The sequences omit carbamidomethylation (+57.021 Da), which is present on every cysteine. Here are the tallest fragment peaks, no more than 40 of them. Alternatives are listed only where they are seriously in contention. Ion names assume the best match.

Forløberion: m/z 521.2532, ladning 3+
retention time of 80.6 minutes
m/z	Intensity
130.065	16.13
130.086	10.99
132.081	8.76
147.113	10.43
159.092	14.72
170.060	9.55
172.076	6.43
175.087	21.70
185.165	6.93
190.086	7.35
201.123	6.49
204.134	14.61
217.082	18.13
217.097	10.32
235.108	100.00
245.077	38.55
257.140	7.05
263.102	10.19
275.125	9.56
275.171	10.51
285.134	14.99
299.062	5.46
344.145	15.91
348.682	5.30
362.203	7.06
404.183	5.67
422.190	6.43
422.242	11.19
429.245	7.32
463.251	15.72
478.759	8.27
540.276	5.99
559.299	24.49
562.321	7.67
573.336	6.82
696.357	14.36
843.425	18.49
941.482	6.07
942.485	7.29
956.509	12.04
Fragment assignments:
130.086: y1-NH3+
147.113: y1+
204.134: y2+
217.082: int(DE-CO)
235.108: a2+
245.077: int(DE)
257.140: int(FH-CO)
263.102: b2+
275.125: int(HH)
275.171: y3+
285.134: int(FH)
344.145: int(DEV)
348.682: y6++
422.190: int(FHH)
422.242: y4+
478.759: y8++
559.299: y5+
696.357: y6+
843.425: y7+
956.509: y8+
Peptide: DFDEVLFHHFAGK
Probability: 99%
PTMs: none | Elemental formula: C74H100N18O20 | Theoretical neutral mass: 1560.7361 Da | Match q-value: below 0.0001 | Protein match: 97 kDa heat shock protein (KK1_000392, A0A151SHH7) | Species: Cajanus cajan | Measured neutral mass: 1560.738 Da | Residues the ladder does not order: D1-F2, D3-V5

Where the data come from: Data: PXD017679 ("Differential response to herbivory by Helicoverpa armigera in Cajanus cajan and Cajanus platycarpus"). Source species: Cajanus cajan. Leaf proteomes of pod borer susceptible Cajanus cajan and resistant wild relative Cajanus platycarpus are compared after Helicoverpa armigera herbivory. The design likely includes control and herbivore-fed leaves at time points such as 96 h. Experimental condition: material: leaf. Protease for the digest: trypsin. Mass spectrometer used: Q Exactive HF.